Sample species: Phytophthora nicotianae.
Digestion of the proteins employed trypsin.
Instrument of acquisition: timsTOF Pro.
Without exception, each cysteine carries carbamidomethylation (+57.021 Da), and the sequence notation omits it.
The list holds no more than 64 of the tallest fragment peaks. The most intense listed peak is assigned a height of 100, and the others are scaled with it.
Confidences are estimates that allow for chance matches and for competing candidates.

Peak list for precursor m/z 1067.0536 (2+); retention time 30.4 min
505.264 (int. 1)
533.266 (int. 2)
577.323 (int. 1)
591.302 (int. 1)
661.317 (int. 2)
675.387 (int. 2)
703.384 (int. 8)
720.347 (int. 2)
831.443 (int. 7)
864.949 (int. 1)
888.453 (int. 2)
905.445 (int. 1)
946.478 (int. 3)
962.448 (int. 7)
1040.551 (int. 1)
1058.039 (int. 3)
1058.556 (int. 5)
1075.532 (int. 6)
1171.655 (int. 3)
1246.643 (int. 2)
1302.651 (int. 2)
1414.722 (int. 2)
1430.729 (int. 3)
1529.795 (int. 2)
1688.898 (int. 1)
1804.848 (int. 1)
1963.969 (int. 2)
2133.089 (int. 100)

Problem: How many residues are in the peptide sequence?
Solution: Its length is 22 residues.

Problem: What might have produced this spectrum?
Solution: AVAYGAAVQGGILGGEQDDLTK (0.99)

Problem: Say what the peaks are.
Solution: 2133.09 (precursor); 703.38 (b8); 962.45 (y9); 831.44 (b9); 1075.53 (y10); 1058.56 (b12); 1171.66 (b13); 946.48 (y19(2+)); 1430.73 (y14); 1058.04 (precursor-18(2+)); 675.39 (a8); 1302.65 (y13); 888.45 (b10); 1529.80 (y15); 1414.72 (b16); 533.27 (b6); 864.95 (y18(2+)); 591.30 (y5); 1040.55 (b12-18)

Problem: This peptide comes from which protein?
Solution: Luminal-binding protein (L914_04062, W2LNS6), residues 394 to 415; it is shared, with other genes numbering 1.

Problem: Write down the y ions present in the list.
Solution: y5, y9, y10, y13, y14, y15, y18 and y19.